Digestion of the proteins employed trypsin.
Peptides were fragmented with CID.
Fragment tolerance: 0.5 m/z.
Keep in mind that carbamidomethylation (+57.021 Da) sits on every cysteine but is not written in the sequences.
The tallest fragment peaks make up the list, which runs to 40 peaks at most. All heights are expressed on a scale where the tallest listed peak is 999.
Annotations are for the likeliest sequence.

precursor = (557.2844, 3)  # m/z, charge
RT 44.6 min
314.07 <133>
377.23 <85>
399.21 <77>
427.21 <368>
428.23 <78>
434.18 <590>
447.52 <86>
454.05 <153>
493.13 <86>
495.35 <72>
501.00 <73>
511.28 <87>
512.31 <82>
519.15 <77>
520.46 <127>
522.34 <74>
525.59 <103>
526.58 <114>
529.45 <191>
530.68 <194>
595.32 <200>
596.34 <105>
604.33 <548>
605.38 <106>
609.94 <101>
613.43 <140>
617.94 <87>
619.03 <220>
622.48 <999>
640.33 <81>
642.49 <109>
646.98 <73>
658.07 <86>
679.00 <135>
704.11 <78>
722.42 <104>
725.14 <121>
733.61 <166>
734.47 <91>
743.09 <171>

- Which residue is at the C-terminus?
  R = arginine.

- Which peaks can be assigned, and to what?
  {"377.23": "y(3)", "434.18": "y(4)", "604.33": "y(6)", "622.48": "y(13)++", "679.00": "y(14)++", "743.09": "y(15)++", "314.07": "b(3)", "427.21": "b(4)", "595.32": "b(6)", "619.03": "b(13)++", "609.94": "b(13)-H2O++", "399.21": "a(4)", "428.23": "b(4) isotope", "596.34": "b(6) isotope", "605.38": "y(6) isotope"}

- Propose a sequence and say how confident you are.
  GQQLPAPASSEGLGMAR (99%)

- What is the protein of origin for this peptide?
  Neurexophilin (Nxph4, G3X9N5, Mus musculus), residues 47 to 63.